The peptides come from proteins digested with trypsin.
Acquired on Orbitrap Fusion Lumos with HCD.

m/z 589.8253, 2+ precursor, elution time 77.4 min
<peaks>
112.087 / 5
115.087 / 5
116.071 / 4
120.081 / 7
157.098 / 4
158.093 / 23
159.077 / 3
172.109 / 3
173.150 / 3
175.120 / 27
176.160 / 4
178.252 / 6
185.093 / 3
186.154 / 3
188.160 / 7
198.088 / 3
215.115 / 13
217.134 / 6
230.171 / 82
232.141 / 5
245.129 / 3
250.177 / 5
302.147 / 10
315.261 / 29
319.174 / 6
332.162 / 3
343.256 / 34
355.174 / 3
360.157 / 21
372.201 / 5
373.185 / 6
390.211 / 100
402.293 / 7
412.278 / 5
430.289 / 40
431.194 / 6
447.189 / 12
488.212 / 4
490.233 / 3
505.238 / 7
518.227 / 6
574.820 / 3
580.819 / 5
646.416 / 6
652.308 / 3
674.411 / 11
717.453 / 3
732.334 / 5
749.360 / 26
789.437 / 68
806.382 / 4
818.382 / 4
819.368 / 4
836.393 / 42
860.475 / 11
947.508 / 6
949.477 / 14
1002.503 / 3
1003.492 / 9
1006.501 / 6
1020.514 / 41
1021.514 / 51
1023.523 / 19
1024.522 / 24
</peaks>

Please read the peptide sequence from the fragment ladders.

The 2+ precursor at m/z 589.8253 corresponds to a neutral mass of 1177.636 Da.

Beginning at water plus a proton (19.018), read the y ions from the C-terminus:
y1 175.120: +156.102 = R
y2 232.141: +57.021 = G
y3 319.174: +87.033 = S
y4 390.211: +71.037 = A
y5 505.238: +115.027 = D
y6 652.308: +147.070 = F
y7 749.360: +97.052 = P
y8 836.393: +87.033 = S
Taking the last y ion from MH+ leaves 342.25 = L/I with the terminal +229.16

Stepping through the b ions from the N-terminus, beginning from a proton (1.007):
b1 343.256: +342.249 = L/I with the terminal +229.16
b2 430.289: +87.033 = S
b4 674.411: +244.122 = perhaps F + P, or L/I + M (order unknown)
b5 789.437: +115.026 = D
b6 860.475: +71.038 = A
b7 947.508: +87.033 = S
Spacing between the final b ion and MH+ minus water: 213.12 = perhaps G + R, or N + V (order unknown)

The peptide comes out as (+229.16)-ISPFDASGR, calculated mass 1177.629 Da. The mass differences alone cannot distinguish L from I.

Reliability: very high
Ion assignments: y1 +R = 175.120, y2 +G = 232.141, y3 +S = 319.174, y4 +A = 390.211, y5 +D = 505.238, y6 +F = 652.308, y7 +P = 749.360, y8 +S = 836.393, b1 +(+229.16)-I = 343.256, b2 +S = 430.289, b4 +PF = 674.411, b5 +D = 789.437, b6 +A = 860.475, b7 +S = 947.508, y1-NH3 = 158.093, y2-NH3 = 215.115, y3-NH3 = 302.147, y4-H2O = 372.201, y4-NH3 = 373.185, y5-NH3 = 488.212, y7-NH3 = 732.334, y8-H2O = 818.382, y8-NH3 = 819.368, b2-H2O = 412.278, a1 = 315.261, a2 = 402.293, a4 = 646.416, p-H2O^2+ = 580.819, internal-SP-CO = 157.098, internal-AS = 159.077, internal-SP = 185.093, internal-PF-CO = 217.134, internal-PF = 245.129, internal-SPF = 332.162, internal-PFD = 360.157, internal-PFDA = 431.194, internal-SPFD = 447.189, internal-PFDAS = 518.227, imm R-NH3 = 112.087, imm F = 120.081, whole tag = 230.171